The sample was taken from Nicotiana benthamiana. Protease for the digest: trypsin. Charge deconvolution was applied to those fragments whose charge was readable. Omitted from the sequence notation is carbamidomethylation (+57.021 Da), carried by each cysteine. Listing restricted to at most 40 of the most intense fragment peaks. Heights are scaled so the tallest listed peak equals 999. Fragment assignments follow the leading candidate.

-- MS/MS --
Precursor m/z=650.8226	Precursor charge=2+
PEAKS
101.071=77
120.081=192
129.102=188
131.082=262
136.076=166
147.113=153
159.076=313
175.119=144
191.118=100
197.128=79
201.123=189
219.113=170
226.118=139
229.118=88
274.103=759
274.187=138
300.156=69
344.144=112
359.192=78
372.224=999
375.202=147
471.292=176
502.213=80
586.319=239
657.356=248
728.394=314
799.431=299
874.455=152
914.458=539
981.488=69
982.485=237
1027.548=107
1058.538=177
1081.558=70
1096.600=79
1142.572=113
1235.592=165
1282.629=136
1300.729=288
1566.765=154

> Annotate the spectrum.
147.113	y1
372.224	y3
471.292	y4
586.319	y5
657.356	y6
728.394	y7
799.431	y8
914.458	y9
1027.548	y10
1142.572	y11
159.076	b2
274.103	b3
502.213	b5
129.102	y1-H2O
131.082	a2
197.128	internal VP
201.123	internal DL-CO
226.118	internal PQ
229.118	internal DL
300.156	internal ADL
344.144	internal DLD
101.071	Imm-Q

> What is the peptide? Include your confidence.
{"SADLDAAADVPQK": "99%"}

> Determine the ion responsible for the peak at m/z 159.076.
At m/z 159.076 the ion is b2, which denotes the first 2 residues (SA), charge 1+.

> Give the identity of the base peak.
At m/z 372.224: y3, corresponding to the last 3 residues (PQK), charge 1+.

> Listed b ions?
b2, b3 and b5.

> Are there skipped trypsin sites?
None.